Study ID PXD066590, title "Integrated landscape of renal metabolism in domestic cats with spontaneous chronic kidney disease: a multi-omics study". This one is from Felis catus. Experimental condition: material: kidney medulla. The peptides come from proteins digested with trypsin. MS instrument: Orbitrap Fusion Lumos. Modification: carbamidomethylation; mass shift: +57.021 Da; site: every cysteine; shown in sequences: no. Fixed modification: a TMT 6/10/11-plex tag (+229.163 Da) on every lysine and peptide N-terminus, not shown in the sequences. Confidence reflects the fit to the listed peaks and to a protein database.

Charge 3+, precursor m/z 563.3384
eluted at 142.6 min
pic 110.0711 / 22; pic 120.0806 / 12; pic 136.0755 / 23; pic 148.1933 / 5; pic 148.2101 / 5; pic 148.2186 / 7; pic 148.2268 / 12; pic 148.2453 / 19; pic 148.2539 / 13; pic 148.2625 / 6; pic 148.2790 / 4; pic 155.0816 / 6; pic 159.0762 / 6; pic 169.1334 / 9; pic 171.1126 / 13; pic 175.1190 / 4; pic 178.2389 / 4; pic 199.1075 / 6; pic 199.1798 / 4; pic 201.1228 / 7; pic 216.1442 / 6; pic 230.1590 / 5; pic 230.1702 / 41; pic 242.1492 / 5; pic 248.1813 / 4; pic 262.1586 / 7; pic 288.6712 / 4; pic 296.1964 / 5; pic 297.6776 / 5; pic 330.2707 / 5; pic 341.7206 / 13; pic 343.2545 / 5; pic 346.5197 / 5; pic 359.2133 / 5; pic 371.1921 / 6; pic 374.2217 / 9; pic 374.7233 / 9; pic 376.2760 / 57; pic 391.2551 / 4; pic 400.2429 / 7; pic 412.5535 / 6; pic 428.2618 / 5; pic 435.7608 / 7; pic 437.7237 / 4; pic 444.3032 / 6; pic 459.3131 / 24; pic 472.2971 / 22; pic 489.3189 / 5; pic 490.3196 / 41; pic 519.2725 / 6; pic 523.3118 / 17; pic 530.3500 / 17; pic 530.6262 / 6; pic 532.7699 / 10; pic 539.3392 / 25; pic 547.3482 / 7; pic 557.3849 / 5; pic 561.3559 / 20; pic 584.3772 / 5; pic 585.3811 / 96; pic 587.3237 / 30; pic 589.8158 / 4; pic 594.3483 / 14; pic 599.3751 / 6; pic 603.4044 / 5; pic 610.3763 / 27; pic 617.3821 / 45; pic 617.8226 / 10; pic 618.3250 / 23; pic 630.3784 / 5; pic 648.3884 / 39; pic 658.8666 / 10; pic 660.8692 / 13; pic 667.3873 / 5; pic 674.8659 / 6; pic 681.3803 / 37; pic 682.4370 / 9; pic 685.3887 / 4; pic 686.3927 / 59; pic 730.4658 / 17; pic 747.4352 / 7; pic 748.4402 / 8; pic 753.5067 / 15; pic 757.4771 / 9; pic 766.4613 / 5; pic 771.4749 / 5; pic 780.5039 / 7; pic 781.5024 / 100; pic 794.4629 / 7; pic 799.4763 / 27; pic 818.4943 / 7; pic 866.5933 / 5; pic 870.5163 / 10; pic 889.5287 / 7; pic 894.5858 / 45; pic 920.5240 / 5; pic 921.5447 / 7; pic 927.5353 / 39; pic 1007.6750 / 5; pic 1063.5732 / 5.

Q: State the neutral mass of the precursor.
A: First m/z − 1.00728, then × 3: 1686.993 Da.

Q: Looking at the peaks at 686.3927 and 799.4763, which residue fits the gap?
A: It works out to 113.0836, which fits leucine or isoleucine (L/I) (residue mass 113.0841).

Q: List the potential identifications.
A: IEDVIAGLSANK
Conf.: confident, 99%

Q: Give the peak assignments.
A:
ion	m/z
cleaved tag	230.17
int. IAG	242.15
b1	343.25
y1	376.28
a2	444.30
b2	472.30
y2	490.32
y3	561.36
b3	587.32
y4-H2O	630.38
y4	648.39
b4	686.39
b5	799.48
y6	818.49
b6	870.52
y7	889.53
b7	927.54

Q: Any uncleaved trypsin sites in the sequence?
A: No, none.

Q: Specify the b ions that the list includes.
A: b1, b2, b3, b4, b5, b6 and b7.